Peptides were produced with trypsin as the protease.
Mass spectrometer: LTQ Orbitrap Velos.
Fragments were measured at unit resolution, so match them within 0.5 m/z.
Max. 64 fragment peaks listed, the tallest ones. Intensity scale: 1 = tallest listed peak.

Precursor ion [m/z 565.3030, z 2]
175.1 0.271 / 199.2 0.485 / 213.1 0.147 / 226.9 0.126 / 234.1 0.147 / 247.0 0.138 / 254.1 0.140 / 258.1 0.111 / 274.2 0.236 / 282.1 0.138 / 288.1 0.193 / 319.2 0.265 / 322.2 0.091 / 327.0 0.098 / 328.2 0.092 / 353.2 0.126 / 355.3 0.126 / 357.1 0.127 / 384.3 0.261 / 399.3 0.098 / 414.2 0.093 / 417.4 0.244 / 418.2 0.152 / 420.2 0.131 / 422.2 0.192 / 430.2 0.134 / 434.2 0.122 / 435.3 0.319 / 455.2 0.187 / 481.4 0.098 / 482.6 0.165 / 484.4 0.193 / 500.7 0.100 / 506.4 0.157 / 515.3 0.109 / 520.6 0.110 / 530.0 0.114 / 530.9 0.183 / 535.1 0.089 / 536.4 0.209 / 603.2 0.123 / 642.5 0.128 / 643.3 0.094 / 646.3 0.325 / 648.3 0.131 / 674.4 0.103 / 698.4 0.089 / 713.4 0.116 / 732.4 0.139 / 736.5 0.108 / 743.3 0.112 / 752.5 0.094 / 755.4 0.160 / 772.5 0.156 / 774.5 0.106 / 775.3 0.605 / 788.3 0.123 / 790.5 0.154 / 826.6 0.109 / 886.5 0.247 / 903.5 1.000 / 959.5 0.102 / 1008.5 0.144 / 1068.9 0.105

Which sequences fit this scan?
LIQENDELR (98%)

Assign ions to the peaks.
175.1: y1; 199.2: a2; 288.1: y2; 355.3: b3; 484.4: b4; 646.3: y5; 713.4: b6; 775.3: y6; 903.5: y7

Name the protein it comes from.
C2 domain containing protein, putative (CGC21_26470, A0A3Q8IEG3), residues 88 to 96; the same sequence is also encoded elsewhere (other genes: 1).

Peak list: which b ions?
b3, b4 and b6.

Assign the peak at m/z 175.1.
At m/z 175.1: y1, corresponding to the last residue (R), charge 1+.